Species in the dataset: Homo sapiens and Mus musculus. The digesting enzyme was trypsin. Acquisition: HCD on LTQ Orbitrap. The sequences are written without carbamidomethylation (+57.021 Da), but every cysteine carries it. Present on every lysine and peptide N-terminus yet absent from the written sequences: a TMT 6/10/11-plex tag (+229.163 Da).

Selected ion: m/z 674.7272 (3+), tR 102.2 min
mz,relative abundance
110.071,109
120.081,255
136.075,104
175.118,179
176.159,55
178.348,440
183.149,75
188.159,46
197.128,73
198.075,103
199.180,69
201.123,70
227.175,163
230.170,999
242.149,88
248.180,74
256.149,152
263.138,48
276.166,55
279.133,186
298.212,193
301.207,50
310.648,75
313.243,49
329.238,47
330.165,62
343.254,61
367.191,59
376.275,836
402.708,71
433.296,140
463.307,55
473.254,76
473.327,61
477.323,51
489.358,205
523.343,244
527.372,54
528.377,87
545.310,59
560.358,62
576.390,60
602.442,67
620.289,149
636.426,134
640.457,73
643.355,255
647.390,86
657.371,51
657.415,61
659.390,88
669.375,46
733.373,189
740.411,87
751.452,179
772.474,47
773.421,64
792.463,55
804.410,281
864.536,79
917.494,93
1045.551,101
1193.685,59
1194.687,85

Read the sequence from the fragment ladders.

The precursor appears at m/z 674.7272 with charge 3+; its neutral mass is 2021.160 Da.

From the C-terminus, the y series, with water plus one proton (19.018) as its origin:
y1 376.275: +357.257 = K(+229.16)
y2 523.343: +147.068 = F
y3 636.426: +113.083 = L/I
y4 751.452: +115.026 = D
y5 864.536: +113.084 = L/I
Gap from the last y ion to MH+: 1157.63 = a stretch that the mass alone does not identify

Beginning at a proton (1.007), read the b ions from the N-terminus:
b2 473.254: +472.247 = a gap (could be D + Q, or E + N, or G + W, after taking off the terminal +229.16, in either order)
b3 620.289: +147.035 = M(+15.99)
b4 733.373: +113.084 = L/I
b5 804.410: +71.037 = A
b6 917.494: +113.084 = L/I
b7 1045.551: +128.057 = Q

b 1045.551 plus y 864.536 differs from the neutral mass plus two protons by 113.09 = L/I

These steps get as far as (472.247 Da)M[Oxidation]LALQLLDLFK, leaving the gaps open. Any L could be I.

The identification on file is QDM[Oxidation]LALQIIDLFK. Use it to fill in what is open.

[TMT6plex]-QD accounts for the 472.247 gap (calc. 472.248).
Calculated mass 2021.164 Da; observed 2021.160 Da.

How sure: confident
Fragment annotation: y1+ = 376.275, y2+ = 523.343, y3+ = 636.426, y4+ = 751.452, y5+ = 864.536, b2+ = 473.254, b3+ = 620.289, b4+ = 733.373, b5+ = 804.410, b6+ = 917.494, b7+ = 1045.551, b4-CH4SO+ = 669.375, b5-CH4SO+ = 740.411, int LAL = 298.212, F immonium = 120.081, intact tag = 230.170